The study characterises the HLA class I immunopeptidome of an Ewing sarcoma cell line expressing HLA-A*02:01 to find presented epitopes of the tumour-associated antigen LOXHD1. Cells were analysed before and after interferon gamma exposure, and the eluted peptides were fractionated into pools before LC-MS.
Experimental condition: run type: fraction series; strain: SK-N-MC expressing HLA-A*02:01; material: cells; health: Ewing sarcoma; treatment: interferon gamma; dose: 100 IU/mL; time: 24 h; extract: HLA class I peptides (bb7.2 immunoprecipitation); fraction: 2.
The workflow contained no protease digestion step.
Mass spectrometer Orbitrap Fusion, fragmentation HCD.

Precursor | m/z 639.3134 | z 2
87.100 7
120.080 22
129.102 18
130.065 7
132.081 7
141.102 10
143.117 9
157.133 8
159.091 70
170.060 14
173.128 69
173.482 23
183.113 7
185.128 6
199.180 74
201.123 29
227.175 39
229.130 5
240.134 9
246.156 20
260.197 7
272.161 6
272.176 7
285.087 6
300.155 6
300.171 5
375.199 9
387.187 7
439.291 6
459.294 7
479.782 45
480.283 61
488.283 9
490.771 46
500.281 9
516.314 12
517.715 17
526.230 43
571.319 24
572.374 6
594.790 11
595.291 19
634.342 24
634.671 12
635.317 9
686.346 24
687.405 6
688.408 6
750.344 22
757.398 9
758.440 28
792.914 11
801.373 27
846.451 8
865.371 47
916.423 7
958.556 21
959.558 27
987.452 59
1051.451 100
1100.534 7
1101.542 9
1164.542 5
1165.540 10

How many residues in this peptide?
10 residues in total.

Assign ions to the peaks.
246.156: y2+, 375.199: y3+, 488.283: y4+, 635.317: y5+, 750.344: y6+, 865.371: y7+, 1051.451: y8+, 526.230: y8++, 1164.542: y9+, 227.175: b2+, 594.790: b9++, 229.130: y2-NH3+, 571.319: y5-CH4SO+, 686.346: y6-CH4SO+, 801.373: y7-CH4SO+, 987.452: y8-CH4SO+, 517.715: y8-NH3++, 1100.534: y9-CH4SO+, 199.180: a2+, 159.091: W immonium, 1101.542: y9-CH4SO+ isotope

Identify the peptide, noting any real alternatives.
ILWDDM[+15.9949]LERA (prob. 0.99)